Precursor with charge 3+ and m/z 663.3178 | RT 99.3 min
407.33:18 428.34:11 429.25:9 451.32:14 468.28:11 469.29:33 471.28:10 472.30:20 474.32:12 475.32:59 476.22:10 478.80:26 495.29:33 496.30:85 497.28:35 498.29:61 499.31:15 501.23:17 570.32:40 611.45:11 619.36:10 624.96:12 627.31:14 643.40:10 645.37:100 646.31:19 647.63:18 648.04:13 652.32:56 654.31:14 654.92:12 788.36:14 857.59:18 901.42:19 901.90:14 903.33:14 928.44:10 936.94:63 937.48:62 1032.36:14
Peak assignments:
788.36	y9+
903.33	y10+
1032.36	y11+
475.32	b2+
857.59	b6+
901.42	b16++
936.94	b17++
611.45	b4-H2O+
476.22	b2+ 13C
Hits:
- (+304.21)-GIPGLDVEDDEEGGGGAP - 90%
Chemical formula: C77[13C]7H131N19[15N]2O34
Error: -1.4 ppm
Matched intensity: 21%
Backbone bonds with an ion: 7 of 17
From protein: A-kinase anchor protein 8-like (AKAP8L, Q9ULX6)

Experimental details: Sample source (organism): Homo sapiens. The sample: strain: Ramos; material: cells; extract: streptavidin enrichment of probe-labelled proteins (protein-directed ABPP); method: TMT multiplex, MS3, Orbitrap; multiplexed conditions: DMSO or competitors FWG-1A, FWG-1B, FWG-2A, FWG-2B (50 µM, 3 h) followed by alkyne probes FWG-3A, FWG-3B, FWG-4A, FWG-4B (10 µM, 1 h); fraction: 03. Digestion: trypsin. Fragmentation by CID. Low-resolution MS/MS; allow 0.5 m/z on fragment masses.